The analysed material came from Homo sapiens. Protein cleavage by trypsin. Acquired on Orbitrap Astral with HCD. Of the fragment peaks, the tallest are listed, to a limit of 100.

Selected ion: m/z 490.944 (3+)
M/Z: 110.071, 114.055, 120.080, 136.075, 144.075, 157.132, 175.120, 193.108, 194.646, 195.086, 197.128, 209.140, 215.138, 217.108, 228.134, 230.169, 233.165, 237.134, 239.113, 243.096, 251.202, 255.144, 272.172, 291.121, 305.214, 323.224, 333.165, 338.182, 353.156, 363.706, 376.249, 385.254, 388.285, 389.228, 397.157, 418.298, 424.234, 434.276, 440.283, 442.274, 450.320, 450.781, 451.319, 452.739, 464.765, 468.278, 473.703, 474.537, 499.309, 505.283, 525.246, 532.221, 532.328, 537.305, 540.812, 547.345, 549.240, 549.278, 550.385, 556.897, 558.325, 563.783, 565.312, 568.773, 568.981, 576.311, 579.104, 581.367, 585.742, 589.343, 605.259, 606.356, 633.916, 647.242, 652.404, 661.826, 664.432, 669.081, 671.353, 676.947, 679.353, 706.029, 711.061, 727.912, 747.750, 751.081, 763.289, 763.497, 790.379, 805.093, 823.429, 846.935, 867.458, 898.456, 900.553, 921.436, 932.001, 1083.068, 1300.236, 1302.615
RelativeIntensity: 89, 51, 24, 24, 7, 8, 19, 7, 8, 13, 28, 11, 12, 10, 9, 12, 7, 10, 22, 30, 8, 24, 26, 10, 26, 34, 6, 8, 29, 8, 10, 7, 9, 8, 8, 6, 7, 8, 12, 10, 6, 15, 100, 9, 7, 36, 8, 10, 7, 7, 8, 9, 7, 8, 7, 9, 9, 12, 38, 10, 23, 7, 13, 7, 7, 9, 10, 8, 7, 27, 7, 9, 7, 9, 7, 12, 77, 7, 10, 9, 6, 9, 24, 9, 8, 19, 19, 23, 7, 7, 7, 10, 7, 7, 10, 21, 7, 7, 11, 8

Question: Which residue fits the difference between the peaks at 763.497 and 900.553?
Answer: The gap comes to 137.056. The residue that fits is histidine (H), residue mass 137.059.

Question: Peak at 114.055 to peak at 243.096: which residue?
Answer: A residue mass of 129.043, that of glutamate (E), matches the observed gap of 129.041.

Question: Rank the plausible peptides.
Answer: [+42.0106]-AELNTHVNVK[+304.2071] (0.99)

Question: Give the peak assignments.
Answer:
- 451.32: y1 +K[+304.2071]
- 550.39: y2 +V
- 664.43: y3 +N
- 763.50: y4 +V
- 900.55: y5 +H
- 450.78: y5²⁺
- 558.33: y7²⁺ +NT
- 114.06: b1 +[+42.0106]-A
- 243.10: b2 +E
- 921.44: b8
- 442.27: y5-NH3²⁺
- 606.36: y8-NH3²⁺
- 790.38: b7-NH3
- 338.18: int(THV)
- 353.16: int(NTH)
- 110.07: immonium H
- 305.21: tag ion

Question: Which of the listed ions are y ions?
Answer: y1, y2, y3, y4, y5 and y7.